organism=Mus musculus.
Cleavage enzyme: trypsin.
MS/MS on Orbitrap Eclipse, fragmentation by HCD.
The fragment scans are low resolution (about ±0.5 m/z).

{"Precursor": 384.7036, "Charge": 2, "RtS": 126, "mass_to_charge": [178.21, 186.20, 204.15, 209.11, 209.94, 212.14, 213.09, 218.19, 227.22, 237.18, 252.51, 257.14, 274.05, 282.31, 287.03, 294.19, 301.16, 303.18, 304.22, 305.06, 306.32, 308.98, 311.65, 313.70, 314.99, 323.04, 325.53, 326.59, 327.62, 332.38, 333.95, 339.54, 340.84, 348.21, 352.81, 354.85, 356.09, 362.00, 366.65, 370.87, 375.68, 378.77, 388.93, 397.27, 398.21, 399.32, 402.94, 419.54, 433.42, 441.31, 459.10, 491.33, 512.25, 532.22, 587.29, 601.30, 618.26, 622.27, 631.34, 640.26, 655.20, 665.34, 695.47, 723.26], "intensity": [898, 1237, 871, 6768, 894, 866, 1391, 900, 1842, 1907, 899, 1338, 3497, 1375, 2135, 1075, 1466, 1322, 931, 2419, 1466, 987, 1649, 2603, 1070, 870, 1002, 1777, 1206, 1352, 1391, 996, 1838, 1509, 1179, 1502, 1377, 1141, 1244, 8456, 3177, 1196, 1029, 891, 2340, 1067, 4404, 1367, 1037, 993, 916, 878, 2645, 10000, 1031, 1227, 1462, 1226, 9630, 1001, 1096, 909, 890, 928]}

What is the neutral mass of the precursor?
767.393 Da [(m/z − 1.00728) × 2].

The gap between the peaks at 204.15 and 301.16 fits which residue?
Observed 97.01, residue mass 97.05, matched to proline (P).

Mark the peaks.
375.68 [prec-H2O²⁺], 512.25 [y6], 398.21 [y4], 301.16 [y3], 257.14 [b3], 622.27 [b8], 640.26 [y7], 204.15 [y2]

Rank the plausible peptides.
AGQGGPPGK [99%]